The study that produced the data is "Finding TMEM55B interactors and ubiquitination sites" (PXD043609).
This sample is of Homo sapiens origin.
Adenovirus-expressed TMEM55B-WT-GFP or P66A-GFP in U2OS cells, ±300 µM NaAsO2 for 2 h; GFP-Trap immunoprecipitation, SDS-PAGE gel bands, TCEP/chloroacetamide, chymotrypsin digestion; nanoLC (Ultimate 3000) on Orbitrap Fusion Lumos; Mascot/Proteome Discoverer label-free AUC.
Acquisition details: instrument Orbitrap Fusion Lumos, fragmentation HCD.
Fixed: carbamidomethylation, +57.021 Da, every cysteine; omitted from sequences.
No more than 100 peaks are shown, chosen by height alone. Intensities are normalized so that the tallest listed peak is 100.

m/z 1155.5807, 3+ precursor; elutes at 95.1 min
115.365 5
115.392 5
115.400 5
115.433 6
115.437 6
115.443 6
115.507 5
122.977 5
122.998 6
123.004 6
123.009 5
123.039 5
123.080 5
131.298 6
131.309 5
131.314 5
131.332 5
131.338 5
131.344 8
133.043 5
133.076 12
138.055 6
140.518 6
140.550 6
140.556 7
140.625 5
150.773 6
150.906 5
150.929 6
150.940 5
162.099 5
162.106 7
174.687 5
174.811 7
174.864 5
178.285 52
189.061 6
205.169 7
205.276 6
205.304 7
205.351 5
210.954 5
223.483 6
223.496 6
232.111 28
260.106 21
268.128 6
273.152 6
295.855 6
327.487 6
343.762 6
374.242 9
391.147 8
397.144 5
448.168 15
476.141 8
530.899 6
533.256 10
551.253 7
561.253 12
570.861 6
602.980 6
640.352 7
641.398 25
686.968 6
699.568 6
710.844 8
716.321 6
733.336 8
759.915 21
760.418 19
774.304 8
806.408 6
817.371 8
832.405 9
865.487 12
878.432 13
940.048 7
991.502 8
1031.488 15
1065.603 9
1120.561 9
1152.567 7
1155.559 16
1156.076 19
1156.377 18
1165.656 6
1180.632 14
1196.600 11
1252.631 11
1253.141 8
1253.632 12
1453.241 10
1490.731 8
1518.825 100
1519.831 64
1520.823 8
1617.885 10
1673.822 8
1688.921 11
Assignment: CVMGITAVEILNACDEAVPAAVDSLSHPAVNLK (secure)
Modified residues: only the fixed ones
Monoisotopic mass: 3463.7149 Da
Precursor error: +1.5 ppm
Matched intensity: 45%
Source protein: WD repeat-containing protein 7 (WDR7, Q9Y4E6)
Location: 597-629
Measured neutral mass: 3463.720 Da
Peaks accounted for: y3 (374.24) | y6 (641.40) | y8 (865.49) | y10 (1065.60) | y11 (1180.63) | y12²⁺ (640.35) | y15 (1518.83) | y15²⁺ (759.92) | y16 (1617.89) | y17 (1688.92) | y24²⁺ (1252.63) | b2 (260.11) | b3 (391.15) | b4 (448.17) | b5 (561.25) | b7 (733.34) | b8 (832.41) | a1 (133.04) | a2 (232.11) | a5 (533.26) | int(ACDE) (476.14) | y15²⁺ M+1 (760.42) | y24²⁺ M+1 (1253.14) | y24²⁺ M+2 (1253.63) | y15 M+1 (1519.83) | y15 M+2 (1520.82)